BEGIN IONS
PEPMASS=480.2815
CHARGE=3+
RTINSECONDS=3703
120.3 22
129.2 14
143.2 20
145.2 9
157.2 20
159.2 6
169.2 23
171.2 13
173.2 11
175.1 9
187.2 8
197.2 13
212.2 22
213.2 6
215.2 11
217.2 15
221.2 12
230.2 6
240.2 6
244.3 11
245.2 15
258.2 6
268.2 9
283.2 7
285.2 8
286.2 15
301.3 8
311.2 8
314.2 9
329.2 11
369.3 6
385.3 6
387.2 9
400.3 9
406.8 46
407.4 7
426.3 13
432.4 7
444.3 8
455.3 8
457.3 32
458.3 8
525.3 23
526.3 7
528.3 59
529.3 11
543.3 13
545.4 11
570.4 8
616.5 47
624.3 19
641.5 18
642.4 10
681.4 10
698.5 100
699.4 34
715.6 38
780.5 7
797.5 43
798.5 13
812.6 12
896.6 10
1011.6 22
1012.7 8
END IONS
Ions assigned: 244.3: y2 +PK, 400.3: y3 +R, 457.3: y4 +G, 528.3: y5 +A, 641.5: y6 +L, 698.5: y7 +G, 797.5: y8 +V, 896.6: y9 +V, 1011.6: y10 +D, 157.2: b2 +VG, 258.2: b3 +T, 329.2: b4 +A, 543.3: b6 +VD, 681.4: y7-NH3, 240.2: b3-H2O, 311.2: b4-H2O, 525.3: b6-H2O, 230.2: a3, 301.3: a4, 129.2: a2 or y1-H2O, 458.3: y4 M+1, 526.3: b6-H2O M+1, 529.3: y5 M+1, 699.4: y7 M+1, 1012.7: y10 M+1
Proposed peptides:
1. VGTAVDVVGLAGRPK | very strong
Mods: none
Elemental formula: C63H111N19O19
Calculated mass: 1437.8304 Da
Mass error: -5.3 ppm
Bond coverage: 12 of 14
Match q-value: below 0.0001
Protein: 26S proteasome non-ATPase regulatory subunit 2 homolog (AB1Y20_005134, A0AB34J3F8)
Residues the ladder does not order: V1-G2, P14-K15

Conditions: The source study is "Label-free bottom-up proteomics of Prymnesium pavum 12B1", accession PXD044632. Species of origin: Prymnesium parvum. The sample: strain: 12B1; material: lyophilized cell pellet; extract: tryptic peptides (urea/SDS lysate). The proteins underwent trypsin digestion. MS/MS on Orbitrap Fusion, fragmentation by HCD. MS2 resolution: low (0.5 m/z tolerance).